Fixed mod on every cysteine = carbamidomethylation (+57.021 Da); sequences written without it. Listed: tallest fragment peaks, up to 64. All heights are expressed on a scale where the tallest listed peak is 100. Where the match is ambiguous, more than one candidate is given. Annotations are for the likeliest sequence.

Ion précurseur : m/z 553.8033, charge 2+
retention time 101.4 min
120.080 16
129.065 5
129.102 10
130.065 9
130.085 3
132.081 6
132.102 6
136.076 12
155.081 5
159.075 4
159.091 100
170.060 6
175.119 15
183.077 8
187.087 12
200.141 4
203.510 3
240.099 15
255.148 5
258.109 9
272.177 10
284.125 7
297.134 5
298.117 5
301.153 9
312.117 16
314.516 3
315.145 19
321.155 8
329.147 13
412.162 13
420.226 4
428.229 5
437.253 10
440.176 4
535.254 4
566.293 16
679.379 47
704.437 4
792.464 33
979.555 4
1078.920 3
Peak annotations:
- 159.09: imm W
- 679.38: y5
- 792.46: y6
- 315.15: b3
- 566.29: y4
- 175.12: y1
- 136.08: imm Y
- 437.25: y3
- 321.16: y2-NH3
- 297.13: b3-H2O
- 428.23: b4
- 129.07: b2
- 420.23: y3-NH3
Proposed sequence: GAWLIEVYR
Match probability: 0.99
PTMs: none
Formula: C53H79N13O13
Calculated mass: 1105.5920 Da
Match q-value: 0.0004
Neutral mass: 1105.592 Da
Cleavage: one end was not made by the enzyme

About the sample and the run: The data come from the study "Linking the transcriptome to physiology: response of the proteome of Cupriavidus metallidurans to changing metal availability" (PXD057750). Source organism: Cupriavidus metallidurans CH34. Recorded for this sample: medium: Tris-buffered mineral salt medium with sodium gluconate. Proteolysis was carried out with trypsin. Spectra were acquired by HCD fragmentation; the instrument was Orbitrap Exploris 480.